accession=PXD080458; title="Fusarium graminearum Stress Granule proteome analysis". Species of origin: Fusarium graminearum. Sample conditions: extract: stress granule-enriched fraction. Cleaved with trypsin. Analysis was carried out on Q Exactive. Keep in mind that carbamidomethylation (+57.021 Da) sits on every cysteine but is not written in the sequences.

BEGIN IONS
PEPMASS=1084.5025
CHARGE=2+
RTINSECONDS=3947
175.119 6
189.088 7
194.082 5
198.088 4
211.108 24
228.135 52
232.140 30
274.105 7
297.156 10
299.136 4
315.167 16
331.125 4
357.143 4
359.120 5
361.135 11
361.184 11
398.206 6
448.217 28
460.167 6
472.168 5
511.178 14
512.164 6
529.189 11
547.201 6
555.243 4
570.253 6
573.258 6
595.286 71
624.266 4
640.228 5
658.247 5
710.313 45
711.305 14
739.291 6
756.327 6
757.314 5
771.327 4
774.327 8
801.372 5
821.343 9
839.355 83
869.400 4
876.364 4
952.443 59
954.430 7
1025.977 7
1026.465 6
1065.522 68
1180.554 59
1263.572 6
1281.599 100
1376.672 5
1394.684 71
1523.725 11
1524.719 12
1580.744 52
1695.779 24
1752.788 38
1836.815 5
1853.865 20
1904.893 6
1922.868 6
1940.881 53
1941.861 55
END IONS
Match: VQSTGDGELTDLIEDFSEGR 0.99
Modified residues: none | Mass error: -0.6 ppm | Intensity explained: 82% | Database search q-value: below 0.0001 | Neutral mass: 2166.990 Da | Residues whose order the peaks leave open: V1-Q2
Fragment matches: 175.119 (y1), 232.140 (y2), 361.184 (y3), 448.217 (y4), 595.286 (y5), 710.313 (y6), 839.355 (y7), 952.443 (y8), 1065.522 (y9), 1180.554 (y10), 1281.599 (y11), 1394.684 (y12), 1523.725 (y13), 1580.744 (y14), 1695.779 (y15), 1752.788 (y16), 1940.881 (y18), 228.135 (b2), 315.167 (b3), 774.327 (b8), 821.343 (y7-H2O), 1376.672 (y12-H2O), 1836.815 (y17-NH3), 1922.868 (y18-H2O), 1025.977 (y19-H2O²⁺), 1026.465 (y19-NH3²⁺), 211.108 (b2-NH3), 297.156 (b3-H2O), 398.206 (b4-H2O), 570.253 (b6-H2O), 869.400 (b9-H2O), 189.088 (internal ST), 274.105 (internal TGD), 331.125 (internal TGDG), 359.120 (internal GDGE), 361.135 (internal STGD), 1524.719 (y13 13C)